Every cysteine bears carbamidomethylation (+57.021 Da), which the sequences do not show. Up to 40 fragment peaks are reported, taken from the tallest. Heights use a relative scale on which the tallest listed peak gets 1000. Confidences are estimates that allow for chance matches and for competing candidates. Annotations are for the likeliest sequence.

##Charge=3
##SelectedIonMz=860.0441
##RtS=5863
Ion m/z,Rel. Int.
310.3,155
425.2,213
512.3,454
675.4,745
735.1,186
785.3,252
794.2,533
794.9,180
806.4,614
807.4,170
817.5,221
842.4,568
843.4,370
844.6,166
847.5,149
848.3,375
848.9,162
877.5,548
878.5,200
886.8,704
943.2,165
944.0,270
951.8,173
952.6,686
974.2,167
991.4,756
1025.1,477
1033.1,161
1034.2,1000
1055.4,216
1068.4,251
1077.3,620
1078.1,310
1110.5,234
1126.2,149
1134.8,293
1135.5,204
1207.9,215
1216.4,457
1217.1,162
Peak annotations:
842.4  y14++
848.3  b16++
785.3  y13++
1110.5  y9
1055.4  y19-NH3++ or y19-H2O++
735.1  b14++
Proposed sequence: DK[+6.0201]DSAADADDLESELNAMYSDYK[+6.0201]
Probability: 0.35
Observed mass: 2577.110 Da

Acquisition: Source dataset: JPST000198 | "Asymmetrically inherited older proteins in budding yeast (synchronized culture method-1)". Sample species: Saccharomyces cerevisiae. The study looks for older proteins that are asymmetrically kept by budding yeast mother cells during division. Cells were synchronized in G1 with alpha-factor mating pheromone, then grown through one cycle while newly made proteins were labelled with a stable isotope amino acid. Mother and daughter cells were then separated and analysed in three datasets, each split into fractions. Conditions of this sample: material: daughter cells; treatment: alpha-factor synchronization; time: one cell cycle after G1 release; fraction: fraction 1. Peptides were generated by digestion with trypsin. The measurements were made on LTQ Orbitrap. Low-resolution MS/MS; allow 0.5 m/z on fragment masses.